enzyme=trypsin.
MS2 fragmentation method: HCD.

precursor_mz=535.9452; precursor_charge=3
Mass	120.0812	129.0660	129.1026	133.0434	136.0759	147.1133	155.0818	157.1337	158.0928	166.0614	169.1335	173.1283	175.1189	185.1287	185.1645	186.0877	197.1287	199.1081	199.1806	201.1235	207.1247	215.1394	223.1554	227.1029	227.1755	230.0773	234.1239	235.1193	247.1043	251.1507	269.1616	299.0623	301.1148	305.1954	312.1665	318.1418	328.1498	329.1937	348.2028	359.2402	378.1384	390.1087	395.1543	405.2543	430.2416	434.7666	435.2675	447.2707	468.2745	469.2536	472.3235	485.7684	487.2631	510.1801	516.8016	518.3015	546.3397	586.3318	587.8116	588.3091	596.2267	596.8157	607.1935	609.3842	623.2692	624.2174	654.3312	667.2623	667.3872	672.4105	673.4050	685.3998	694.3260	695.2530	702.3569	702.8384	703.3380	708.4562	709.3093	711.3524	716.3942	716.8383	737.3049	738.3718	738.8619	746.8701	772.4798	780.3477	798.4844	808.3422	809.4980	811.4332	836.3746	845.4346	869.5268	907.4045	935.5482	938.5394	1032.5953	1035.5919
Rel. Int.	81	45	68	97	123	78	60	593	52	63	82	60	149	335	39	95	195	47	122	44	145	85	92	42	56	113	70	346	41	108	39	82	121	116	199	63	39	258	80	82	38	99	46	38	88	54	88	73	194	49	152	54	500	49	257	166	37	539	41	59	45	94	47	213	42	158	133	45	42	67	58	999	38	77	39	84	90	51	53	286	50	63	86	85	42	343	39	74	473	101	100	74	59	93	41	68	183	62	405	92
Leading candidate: LANDC(cam)PHIVVGTPGR (0.99)
Molecular formula: C68H112N22O21S
Calculated mass: 1604.8093 Da
Bonds covered: 13 of 14
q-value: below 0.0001
Precursor neutral mass: 1604.814 Da
Peak identities: 175.12 is y1, 329.19 is y3, 430.24 is y4, 487.26 is y5, 586.33 is y6, 685.40 is y7, 798.48 is y8, 935.55 is y9, 468.27 is y9(2+), 1032.60 is y10, 516.80 is y10(2+), 596.82 is y11(2+), 654.33 is y12(2+), 711.35 is y13(2+), 746.87 is y14(2+), 185.13 is b2, 808.34 is b7, 158.09 is y1-NH3, 312.17 is y3-NH3, 469.25 is y5-H2O, 667.39 is y7-H2O, 587.81 is y11-H2O(2+), 588.31 is y11-NH3(2+), 702.84 is y13-NH3(2+), 157.13 is a2, 780.35 is a7, 155.08 is int(PG), 186.09 is int(AN), 199.11 is int(TP), 207.12 is int(PH-CO), 223.16 is int(HI-CO), 230.08 is int(ND), 235.12 is int(PH), 251.15 is int(HI), 301.11 is int(AND), 348.20 is int(PHI), 390.11 is int(NDC(cam)), 447.27 is int(PHIV), 510.18 is int(DC(cam)PH), 546.34 is int(PHIVV), 133.04 is C(cam) immonium, 703.34 is y13-NH3(2+) 13C